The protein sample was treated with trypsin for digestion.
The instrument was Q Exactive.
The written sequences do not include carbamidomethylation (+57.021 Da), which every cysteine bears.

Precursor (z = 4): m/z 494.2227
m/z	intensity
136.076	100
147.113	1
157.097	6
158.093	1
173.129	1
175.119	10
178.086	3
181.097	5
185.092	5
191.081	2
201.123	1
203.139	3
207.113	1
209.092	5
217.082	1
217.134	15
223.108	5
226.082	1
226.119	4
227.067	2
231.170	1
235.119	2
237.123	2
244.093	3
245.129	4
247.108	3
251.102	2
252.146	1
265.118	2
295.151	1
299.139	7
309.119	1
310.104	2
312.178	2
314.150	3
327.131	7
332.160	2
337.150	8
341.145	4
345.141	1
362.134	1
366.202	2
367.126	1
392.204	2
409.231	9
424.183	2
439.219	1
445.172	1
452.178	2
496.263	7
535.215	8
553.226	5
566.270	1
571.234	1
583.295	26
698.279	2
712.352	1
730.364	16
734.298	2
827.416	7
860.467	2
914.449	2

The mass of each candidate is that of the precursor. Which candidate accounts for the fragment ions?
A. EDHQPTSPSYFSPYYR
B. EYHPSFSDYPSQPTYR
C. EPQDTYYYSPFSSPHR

The answer is C.

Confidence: 0.99
Fragment matches:
136.076 → immonium Y
157.097 → internal SP-CO
158.093 → y1-NH3
175.119 → y1
185.092 → internal SP
209.092 → b2-H2O
217.082 → internal DT
217.134 → internal PF-CO
223.108 → internal YS-CO
226.119 → internal PQ
235.119 → internal PH
237.123 → internal TY-CO
244.093 → internal QD
245.129 → internal PF
247.108 → internal TY-H2O
251.102 → internal YS
265.118 → internal TY
295.151 → y2-NH3
312.178 → y2
314.150 → internal SPF-H2O
327.131 → internal QDT-H2O
332.160 → internal SPF
337.150 → b3-H2O
341.145 → internal PQD
345.141 → internal QDT
392.204 → y3-NH3
409.231 → y3
452.178 → b4-H2O
496.263 → y4
553.226 → b5-H2O
566.270 → y5-NH3
571.234 → b5
583.295 → y5
712.352 → y6-H2O
730.364 → y6
734.298 → b6
827.416 → y7
914.449 → y8